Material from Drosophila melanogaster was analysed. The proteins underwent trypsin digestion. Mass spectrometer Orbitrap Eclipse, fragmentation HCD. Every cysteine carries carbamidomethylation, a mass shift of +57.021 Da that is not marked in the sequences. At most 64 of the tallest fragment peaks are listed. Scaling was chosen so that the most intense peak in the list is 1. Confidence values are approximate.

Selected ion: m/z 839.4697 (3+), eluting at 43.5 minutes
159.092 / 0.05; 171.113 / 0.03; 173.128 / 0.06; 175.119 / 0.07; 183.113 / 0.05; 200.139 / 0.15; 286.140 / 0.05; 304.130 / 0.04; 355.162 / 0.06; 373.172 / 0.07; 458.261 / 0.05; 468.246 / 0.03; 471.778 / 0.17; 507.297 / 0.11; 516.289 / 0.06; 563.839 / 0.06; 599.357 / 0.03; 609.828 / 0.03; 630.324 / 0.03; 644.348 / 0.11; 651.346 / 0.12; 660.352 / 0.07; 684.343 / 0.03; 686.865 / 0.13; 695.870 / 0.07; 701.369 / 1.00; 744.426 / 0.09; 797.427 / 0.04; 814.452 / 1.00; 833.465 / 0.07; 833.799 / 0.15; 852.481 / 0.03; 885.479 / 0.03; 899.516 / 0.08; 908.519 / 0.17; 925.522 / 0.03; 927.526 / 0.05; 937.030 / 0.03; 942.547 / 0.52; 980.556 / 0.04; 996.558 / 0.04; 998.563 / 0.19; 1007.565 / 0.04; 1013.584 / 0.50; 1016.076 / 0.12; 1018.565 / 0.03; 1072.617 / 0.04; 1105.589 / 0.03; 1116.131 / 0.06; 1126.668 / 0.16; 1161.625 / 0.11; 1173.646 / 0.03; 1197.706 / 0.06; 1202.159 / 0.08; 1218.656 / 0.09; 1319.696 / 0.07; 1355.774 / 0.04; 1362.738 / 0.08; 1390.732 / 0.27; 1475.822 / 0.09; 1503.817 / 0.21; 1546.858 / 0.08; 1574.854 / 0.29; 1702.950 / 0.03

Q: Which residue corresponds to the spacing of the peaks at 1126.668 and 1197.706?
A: With a residue mass of 71.037, alanine (A) matches the gap of 71.038.

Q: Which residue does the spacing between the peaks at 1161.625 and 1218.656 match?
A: Between the peaks lies a gap of 57.031, matching glycine (G), for which the residue mass is 57.021.

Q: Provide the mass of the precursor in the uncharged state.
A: The m/z less the proton mass (1.00728), all multiplied by 3, is 2515.387 Da.

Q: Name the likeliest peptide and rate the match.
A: LGDSIATRLAYGTALAKIGQNNLR (confidence 0.99)

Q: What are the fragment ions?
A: [(175.119, "y1"), (516.289, "y4"), (644.348, "y5"), (701.369, "y6"), (942.547, "y8"), (471.778, "y8++"), (1013.584, "y9"), (507.297, "y9++"), (1126.668, "y10"), (563.839, "y10++"), (1197.706, "y11"), (599.357, "y11++"), (1355.774, "y13"), (980.556, "y18++"), (1016.076, "y19++"), (1072.617, "y20++"), (1116.131, "y21++"), (744.426, "y21+++"), (1173.646, "y22++"), (1202.159, "y23++"), (171.113, "b2"), (286.140, "b3"), (373.172, "b4"), (927.526, "b9"), (998.563, "b10"), (1161.625, "b11"), (1218.656, "b12"), (609.828, "b12++"), (1319.696, "b13"), (660.352, "b13++"), (1390.732, "b14"), (695.870, "b14++"), (1503.817, "b15"), (1574.854, "b16"), (1702.950, "b17"), (908.519, "b18++"), (937.030, "b19++"), (684.343, "y6-NH3"), (925.522, "y8-NH3"), (996.558, "y9-NH3"), (1007.565, "y19-NH3++"), (355.162, "b4-H2O"), (468.246, "b5-H2O"), (651.346, "b13-H2O++"), (686.865, "b14-H2O++"), (899.516, "b18-H2O++"), (1362.738, "a14"), (1475.822, "a15"), (1546.858, "a16"), (833.465, "p-H2O+++"), (833.799, "p-NH3+++"), (200.139, "internal-AK")]